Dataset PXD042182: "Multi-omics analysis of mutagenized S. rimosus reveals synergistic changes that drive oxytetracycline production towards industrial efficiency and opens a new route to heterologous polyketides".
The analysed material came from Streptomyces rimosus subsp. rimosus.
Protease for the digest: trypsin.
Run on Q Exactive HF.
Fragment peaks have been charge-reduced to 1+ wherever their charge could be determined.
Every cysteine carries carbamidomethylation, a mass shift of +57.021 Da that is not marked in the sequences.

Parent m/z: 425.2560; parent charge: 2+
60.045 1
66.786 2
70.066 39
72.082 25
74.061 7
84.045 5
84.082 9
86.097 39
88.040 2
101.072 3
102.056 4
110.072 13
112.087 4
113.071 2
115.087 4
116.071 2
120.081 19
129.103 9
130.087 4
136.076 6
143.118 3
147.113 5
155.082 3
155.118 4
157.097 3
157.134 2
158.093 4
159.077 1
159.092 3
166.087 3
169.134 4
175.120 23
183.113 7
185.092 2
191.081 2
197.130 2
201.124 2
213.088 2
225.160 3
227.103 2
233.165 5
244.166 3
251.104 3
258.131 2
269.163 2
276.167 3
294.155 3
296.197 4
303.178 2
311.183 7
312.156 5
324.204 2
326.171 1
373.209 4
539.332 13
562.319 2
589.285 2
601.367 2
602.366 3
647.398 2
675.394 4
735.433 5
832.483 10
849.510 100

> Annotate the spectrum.
175.120: y1; 539.332: y5; 155.082: b2; 311.183: b3; 675.394: b7; 158.093: y1-NH3; 735.433: y7-NH3; 294.155: b3-NH3; 647.398: a7; 849.510: prec; 70.066: immonium P; 86.097: immonium L/I; 112.087: immonium R-NH3

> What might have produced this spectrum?
PGRPPGIR
Probability: 90%

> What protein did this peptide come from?
LexA repressor (lexA2, A0ABY3YYS8), residues 44 to 51.

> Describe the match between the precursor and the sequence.
We calculate m/z 425.2563, so the error is -0.7 ppm.